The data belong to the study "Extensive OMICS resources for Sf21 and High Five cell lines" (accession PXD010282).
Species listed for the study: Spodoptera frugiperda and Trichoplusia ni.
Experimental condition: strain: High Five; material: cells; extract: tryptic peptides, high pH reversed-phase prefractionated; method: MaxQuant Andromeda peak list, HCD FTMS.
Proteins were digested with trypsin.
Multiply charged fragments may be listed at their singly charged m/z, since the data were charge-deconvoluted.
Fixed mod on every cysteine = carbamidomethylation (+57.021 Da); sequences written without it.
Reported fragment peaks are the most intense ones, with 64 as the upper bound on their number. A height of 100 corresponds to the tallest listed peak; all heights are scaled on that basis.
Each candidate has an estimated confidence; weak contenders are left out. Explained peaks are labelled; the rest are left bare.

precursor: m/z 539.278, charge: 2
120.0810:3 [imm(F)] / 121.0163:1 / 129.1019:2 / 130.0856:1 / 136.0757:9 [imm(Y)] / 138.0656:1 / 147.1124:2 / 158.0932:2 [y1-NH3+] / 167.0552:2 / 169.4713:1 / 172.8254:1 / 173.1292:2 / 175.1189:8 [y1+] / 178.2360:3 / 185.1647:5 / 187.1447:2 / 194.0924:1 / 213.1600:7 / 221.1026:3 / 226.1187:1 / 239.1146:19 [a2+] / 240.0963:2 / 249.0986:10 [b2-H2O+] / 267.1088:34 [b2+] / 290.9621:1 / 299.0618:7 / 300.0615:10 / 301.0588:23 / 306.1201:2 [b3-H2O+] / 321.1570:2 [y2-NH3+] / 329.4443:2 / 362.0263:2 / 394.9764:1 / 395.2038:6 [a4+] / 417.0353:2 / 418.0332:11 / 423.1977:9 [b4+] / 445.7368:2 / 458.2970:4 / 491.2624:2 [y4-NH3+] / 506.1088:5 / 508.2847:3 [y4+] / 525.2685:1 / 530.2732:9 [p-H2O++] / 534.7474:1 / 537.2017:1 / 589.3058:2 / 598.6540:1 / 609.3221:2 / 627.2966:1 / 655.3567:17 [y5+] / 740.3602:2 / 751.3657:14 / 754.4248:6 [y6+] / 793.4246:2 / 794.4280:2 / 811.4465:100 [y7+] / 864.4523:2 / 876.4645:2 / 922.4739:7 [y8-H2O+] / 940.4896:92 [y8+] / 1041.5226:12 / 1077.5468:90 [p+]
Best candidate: HEGVFGLYR
P(correct): 99%
Also possible: -
Modified residues: none
Chemical formula: C50H72N14O13
Calculated mass: 1076.5403 Da
Share of listed intensity explained: 74%
Bonds covered: 6 of 8
Protein's organism: Trichoplusia ni
Neutral mass: 1076.541 Da
Order taken from the database: G6-Y8